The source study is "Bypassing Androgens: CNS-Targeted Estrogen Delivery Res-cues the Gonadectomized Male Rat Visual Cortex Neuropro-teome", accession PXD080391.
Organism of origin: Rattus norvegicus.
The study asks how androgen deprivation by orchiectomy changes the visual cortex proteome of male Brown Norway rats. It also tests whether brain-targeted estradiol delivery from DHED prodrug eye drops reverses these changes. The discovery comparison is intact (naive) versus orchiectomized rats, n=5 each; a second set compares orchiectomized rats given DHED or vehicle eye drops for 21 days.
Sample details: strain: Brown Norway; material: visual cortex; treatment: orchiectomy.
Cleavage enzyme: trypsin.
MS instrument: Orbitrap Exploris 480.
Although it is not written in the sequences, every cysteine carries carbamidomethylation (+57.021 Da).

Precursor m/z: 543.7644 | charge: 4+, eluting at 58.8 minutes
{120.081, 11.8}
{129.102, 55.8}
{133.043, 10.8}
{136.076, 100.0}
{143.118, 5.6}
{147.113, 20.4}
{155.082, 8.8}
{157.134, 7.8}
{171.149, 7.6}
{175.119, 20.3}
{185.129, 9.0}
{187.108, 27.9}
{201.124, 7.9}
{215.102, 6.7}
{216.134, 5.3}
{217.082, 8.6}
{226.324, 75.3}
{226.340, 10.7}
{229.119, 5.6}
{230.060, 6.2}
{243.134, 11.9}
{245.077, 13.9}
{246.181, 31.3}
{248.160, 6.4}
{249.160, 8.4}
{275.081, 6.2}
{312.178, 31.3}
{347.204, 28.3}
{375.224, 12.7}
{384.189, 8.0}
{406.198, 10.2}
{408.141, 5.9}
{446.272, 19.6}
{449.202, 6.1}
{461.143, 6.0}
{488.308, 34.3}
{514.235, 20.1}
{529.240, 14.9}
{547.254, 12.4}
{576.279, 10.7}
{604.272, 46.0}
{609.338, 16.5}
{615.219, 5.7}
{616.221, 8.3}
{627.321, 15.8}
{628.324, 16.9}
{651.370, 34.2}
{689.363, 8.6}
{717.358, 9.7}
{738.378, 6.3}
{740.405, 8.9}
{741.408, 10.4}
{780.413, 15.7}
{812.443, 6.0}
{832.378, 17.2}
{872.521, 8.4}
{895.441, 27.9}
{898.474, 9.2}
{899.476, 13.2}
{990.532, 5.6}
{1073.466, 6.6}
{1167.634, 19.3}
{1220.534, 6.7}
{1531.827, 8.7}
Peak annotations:
175.119  y_1
347.204  y_3
446.272  y_4
609.338  y_5
738.378  y_6
185.129  b_2
1073.466  b_10
1220.534  b_11
157.134  a_2
120.081  immonium F
136.076  immonium Y
Match: IADPEHDHTGFLTEYVATR
Est. probability: 90%
Modified residues: none; Formula: C96H142N26O32; Calculated monoisotopic mass: 2171.0283 Da; Mass error: +0.1 ppm; Bond coverage: 8 of 18; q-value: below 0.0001; Neutral mass: 2171.028 Da; Residues the ladder does not order: I1-A2, D3-G10, L12-T13, A17-T18
Another precursor seems to contribute: CNADPGLSALLSDHR (3+), giving b_2 275.081, y_2 312.178, b_4 461.143, y_4 514.235, b_6 615.219, y_5 627.321, y_6 740.405, y_8 898.474